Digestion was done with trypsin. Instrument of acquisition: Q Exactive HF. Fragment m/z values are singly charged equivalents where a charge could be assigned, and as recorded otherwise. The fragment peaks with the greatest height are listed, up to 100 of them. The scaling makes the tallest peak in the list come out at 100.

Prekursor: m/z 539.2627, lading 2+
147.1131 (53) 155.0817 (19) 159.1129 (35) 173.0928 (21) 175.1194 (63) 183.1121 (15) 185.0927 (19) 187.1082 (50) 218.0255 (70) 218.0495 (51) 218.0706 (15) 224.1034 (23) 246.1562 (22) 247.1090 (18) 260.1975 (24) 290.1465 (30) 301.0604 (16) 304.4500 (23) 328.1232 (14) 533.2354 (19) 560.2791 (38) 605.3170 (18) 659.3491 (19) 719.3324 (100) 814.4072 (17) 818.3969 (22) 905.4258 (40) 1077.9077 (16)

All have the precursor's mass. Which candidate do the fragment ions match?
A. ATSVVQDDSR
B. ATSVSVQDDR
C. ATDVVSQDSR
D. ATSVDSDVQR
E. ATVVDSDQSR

(B)

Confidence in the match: 99%
Ions assigned:
mz,ion
719.3324,y6
175.1194,y1
905.4258,y8
290.1465,y2
818.3969,y7
173.0928,b2
155.0817,b2-18
533.2354,y4